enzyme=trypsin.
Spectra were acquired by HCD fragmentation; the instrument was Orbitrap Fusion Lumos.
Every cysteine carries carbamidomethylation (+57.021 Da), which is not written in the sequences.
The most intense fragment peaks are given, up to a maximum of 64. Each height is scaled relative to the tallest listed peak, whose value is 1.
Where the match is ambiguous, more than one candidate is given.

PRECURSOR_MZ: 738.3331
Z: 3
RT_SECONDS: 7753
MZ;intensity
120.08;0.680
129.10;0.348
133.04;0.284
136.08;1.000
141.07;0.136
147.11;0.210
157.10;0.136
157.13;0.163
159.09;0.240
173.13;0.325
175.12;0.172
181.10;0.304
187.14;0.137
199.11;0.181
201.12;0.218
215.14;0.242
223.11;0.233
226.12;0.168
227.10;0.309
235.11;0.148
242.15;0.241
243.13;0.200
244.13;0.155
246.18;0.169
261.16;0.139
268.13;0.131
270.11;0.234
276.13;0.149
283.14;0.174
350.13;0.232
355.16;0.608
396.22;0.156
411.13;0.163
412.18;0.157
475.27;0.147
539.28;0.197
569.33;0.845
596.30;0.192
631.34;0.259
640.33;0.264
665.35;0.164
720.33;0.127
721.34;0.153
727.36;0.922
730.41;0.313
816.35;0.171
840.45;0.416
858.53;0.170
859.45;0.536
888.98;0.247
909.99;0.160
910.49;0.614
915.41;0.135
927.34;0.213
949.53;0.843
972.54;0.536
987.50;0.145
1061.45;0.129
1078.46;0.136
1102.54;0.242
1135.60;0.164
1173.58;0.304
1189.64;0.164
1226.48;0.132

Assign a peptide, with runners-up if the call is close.
SYCPTTCGIADFLSTYQTK
ID confidence: 99%
Other contenders: none

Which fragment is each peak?
147.11	y1
539.28	y4
640.33	y5
727.36	y6
840.45	y7
1102.54	y9
1173.58	y10
411.13	b3
927.34	b8
1226.48	b11
129.10	y1-18
223.11	a2
242.15	GIA internal
120.08	imm(F)
133.04	imm(C(cam))
136.08	imm(Y)

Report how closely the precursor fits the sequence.
Error -1.9 ppm vs. calculated m/z 738.3345.

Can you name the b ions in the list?
b3, b8 and b11.

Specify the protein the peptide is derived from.
Fibrinogen gamma chain (FGG, P02679), residues 43 to 61.

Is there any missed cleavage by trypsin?
No missed sites.